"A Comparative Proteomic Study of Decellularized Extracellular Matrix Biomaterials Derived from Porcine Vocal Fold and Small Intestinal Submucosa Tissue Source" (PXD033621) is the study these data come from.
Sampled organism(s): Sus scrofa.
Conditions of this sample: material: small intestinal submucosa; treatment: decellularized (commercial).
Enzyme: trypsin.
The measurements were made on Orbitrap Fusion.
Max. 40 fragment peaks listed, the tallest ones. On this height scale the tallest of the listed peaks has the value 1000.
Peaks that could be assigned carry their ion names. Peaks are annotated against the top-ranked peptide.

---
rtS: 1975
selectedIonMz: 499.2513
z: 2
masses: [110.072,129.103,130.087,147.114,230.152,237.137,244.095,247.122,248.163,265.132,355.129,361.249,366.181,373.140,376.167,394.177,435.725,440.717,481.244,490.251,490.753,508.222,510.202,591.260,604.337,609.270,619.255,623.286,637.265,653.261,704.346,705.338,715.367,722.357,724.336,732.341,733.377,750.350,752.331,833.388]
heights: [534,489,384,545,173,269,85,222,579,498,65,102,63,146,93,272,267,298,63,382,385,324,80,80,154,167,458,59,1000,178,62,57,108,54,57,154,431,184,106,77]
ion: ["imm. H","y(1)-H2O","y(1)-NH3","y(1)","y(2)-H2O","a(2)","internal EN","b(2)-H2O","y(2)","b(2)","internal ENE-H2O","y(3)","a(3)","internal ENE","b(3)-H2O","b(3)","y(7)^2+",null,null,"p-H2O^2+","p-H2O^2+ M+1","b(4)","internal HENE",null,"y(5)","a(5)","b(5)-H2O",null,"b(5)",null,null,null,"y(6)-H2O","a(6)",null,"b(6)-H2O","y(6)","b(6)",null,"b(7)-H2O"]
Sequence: [+27.9949]-VHENEITK
Reliability: 0.90
Mods: formylation on the N-terminus
Elemental formula: C42H68N12O16
Calculated monoisotopic mass: 996.4876 Da
Precursor error: +0.4 ppm
Bonds covered: 7 of 7
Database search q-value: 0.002
Measured neutral mass: 996.488 Da
Residues whose order the peaks leave open: none